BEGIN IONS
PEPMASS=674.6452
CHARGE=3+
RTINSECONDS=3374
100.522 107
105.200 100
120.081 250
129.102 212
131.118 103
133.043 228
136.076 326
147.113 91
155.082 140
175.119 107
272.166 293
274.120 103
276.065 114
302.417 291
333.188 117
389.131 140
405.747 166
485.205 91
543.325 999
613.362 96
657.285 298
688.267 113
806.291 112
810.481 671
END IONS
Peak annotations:
m/z 175.119: y_1 +R
m/z 333.188: y_3 +GT
m/z 543.325: y_5 +PI
m/z 272.166: y_5++
m/z 810.481: y_8 +PGI
m/z 405.747: y_8++
m/z 274.120: b_2 +IC[Carbamidomethyl]
m/z 688.267: b_7
m/z 155.082: internal-PG
m/z 276.065: internal-C[Carbamidomethyl]D
m/z 133.043: Imm-C(cam)
m/z 136.076: Imm-Y
Call: IC[Carbamidomethyl]DNGAGYC[Carbamidomethyl]SNPGIPIGTR [90%]
Modified residues: carbamidomethylation on C2 and carbamidomethylation on C9; Elemental formula: C83H132N26O29S2; Monoisotopic mass: 2020.9095 Da; Error: +2.1 ppm; Matched intensity: 64%; Bonds covered: 6 of 18; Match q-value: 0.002; Taxon: Homo sapiens; Cleavage: one end was not made by the enzyme; Order taken from the database: I1-C2, D3-G7, Y8-N11, P12-I14, P15-I16, G17-T18

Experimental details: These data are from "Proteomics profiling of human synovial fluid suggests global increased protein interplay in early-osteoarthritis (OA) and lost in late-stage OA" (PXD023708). The sample originates from Homo sapiens. Recorded for this sample: material: synovial fluid; clinical group: knee osteoarthritis. Digestion was done with trypsin. The measurements used Q Exactive HF-X as the mass spectrometer and HCD for fragmentation.